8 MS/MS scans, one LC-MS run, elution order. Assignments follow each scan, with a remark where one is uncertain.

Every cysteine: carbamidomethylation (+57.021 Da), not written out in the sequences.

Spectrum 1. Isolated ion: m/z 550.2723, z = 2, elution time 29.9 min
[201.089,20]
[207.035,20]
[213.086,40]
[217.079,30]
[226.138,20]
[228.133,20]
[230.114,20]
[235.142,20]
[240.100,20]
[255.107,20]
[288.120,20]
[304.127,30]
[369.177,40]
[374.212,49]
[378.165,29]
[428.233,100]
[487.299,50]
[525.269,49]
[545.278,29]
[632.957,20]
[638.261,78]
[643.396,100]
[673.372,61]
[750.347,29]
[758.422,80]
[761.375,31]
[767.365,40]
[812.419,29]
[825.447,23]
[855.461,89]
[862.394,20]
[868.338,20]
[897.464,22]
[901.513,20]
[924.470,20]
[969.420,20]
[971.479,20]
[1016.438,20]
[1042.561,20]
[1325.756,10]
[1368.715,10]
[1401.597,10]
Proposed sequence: EDPDGVIAQR (0.90)
Modified residues: none
Backbone bonds with an ion: 5 of 9
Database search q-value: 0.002
Measured neutral mass: 1098.530 Da
Ions assigned: 217.079 a2 | 369.177 int. PDGV | 374.212 y3 | 428.233 y8 2+ | 487.299 y4 | 643.396 y6 | 758.422 y7 | 855.461 y8

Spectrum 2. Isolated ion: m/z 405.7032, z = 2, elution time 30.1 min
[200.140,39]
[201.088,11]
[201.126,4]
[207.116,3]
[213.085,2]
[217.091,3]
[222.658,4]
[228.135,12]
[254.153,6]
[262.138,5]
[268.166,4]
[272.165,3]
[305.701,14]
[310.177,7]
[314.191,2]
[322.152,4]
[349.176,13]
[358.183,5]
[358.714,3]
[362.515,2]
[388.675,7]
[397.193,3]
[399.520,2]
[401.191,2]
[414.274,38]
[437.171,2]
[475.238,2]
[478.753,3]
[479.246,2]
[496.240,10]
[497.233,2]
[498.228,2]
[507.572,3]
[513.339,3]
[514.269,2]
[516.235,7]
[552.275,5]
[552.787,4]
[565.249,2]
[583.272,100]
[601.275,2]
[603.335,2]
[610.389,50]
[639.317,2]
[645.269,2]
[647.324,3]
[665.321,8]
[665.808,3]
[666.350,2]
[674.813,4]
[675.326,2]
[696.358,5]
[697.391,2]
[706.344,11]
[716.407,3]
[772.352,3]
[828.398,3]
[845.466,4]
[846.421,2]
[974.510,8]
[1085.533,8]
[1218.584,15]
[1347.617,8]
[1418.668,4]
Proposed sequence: NISFSDK (0.75); alternatively none of these (0.25)
Measured neutral mass: 809.392 Da
Ions assigned: 200.140 a2 | 228.135 b2 | 262.138 y2 | 349.176 y3 | 397.193 precursor-NH3 2+ | 496.240 y4 | 583.272 y5 | 696.358 y6

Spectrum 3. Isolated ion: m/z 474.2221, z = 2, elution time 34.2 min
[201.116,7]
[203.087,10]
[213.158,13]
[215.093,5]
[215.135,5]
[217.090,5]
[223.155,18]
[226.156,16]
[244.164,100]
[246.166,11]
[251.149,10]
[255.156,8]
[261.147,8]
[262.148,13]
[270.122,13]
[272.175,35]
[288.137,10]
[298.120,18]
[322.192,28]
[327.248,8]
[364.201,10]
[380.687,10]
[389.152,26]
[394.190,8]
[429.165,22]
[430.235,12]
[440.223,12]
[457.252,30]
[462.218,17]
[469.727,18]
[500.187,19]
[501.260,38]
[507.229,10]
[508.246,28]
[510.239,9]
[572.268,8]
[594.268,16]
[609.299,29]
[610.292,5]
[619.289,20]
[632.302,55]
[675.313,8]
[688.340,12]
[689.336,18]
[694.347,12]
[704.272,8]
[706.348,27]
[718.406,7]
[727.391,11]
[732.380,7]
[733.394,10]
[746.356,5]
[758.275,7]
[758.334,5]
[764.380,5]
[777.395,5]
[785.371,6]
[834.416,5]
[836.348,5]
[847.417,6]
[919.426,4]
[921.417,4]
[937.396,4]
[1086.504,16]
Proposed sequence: EWMAADPK (0.65); alternatively none of these (0.35)
Measured neutral mass: 946.430 Da
Ions assigned: 226.156 y2-H2O | 244.164 y2 | 288.137 a2 | 298.120 b2-H2O | 429.165 b3-H2O | 430.235 y4 | 500.187 b4-H2O | 501.260 y5 | 632.302 y6 | 704.272 b6

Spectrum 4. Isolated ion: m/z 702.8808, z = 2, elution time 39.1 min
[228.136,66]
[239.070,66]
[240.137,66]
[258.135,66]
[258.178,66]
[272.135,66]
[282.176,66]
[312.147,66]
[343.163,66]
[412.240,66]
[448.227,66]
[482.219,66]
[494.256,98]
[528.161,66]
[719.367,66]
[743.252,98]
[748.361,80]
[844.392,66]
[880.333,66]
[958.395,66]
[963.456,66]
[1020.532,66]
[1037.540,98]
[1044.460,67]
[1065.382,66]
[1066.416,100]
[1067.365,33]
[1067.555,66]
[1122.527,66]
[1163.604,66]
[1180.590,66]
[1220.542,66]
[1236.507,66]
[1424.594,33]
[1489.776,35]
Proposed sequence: no reliable match
Measured neutral mass: 1403.747 Da

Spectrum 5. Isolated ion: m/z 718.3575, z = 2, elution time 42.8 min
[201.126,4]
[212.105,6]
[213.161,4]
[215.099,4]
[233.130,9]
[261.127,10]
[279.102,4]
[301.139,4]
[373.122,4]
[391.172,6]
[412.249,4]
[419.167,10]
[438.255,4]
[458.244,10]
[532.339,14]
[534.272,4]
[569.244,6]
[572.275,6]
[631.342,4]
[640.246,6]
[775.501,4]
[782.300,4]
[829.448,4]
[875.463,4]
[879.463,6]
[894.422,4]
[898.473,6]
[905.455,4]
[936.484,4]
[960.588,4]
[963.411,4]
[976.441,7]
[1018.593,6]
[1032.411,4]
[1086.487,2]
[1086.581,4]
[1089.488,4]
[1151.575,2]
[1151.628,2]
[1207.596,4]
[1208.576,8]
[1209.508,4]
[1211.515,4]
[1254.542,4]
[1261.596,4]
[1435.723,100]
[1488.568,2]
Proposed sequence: no peptide assigned
Measured neutral mass: 1434.700 Da

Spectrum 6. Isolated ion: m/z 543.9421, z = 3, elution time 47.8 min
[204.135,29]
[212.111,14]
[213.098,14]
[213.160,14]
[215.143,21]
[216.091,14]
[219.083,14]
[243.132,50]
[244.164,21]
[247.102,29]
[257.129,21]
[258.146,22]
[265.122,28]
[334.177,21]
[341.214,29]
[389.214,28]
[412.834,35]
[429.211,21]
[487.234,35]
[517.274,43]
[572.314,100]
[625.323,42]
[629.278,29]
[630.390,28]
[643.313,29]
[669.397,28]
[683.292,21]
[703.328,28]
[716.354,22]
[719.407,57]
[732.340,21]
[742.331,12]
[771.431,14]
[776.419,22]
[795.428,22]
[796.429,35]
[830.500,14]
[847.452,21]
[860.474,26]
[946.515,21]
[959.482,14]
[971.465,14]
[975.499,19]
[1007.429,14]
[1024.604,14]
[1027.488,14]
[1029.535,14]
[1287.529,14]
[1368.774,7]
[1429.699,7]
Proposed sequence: not identified
Measured neutral mass: 1628.804 Da

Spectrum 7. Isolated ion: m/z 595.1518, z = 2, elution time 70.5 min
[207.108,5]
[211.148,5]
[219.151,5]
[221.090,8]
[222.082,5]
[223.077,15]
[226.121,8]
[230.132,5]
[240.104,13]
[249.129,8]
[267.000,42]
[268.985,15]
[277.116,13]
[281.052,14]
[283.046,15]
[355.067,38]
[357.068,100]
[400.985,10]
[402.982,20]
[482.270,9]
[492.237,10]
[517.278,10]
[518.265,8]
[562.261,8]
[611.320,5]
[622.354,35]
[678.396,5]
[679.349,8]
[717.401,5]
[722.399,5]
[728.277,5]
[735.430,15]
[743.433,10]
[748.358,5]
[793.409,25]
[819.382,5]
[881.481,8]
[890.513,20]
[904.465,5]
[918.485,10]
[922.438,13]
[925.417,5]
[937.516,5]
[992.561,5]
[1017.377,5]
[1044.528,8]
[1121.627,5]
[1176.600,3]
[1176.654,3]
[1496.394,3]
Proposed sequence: not identified
Measured neutral mass: 1188.289 Da

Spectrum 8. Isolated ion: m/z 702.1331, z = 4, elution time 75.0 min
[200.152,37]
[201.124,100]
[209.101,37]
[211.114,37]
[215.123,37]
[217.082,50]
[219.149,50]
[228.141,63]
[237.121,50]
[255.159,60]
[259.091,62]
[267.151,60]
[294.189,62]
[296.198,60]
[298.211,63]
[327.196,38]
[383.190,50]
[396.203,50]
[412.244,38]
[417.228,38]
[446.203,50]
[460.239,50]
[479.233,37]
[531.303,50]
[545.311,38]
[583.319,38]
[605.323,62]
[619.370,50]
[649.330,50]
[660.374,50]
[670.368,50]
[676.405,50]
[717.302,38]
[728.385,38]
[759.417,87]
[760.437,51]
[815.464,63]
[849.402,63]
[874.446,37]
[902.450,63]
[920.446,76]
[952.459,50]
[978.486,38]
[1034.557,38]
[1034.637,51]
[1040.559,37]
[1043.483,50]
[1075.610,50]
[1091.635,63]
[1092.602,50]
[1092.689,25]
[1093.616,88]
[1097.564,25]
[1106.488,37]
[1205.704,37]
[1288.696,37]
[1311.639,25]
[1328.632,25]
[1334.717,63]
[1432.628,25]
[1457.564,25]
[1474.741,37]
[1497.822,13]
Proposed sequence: no confident match
Measured neutral mass: 2804.503 Da

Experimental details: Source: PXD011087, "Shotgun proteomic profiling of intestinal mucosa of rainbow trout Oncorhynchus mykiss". The sample is from Oncorhynchus mykiss. The sample: material: posterior intestinal mucosa; treatment: Yersinia ruckeri biotype 2 (A7959-11) bath exposure; time: 3 days post exposure; extract: FASP tryptic digest. enzyme=trypsin. Which instrument? TripleTOF 5600.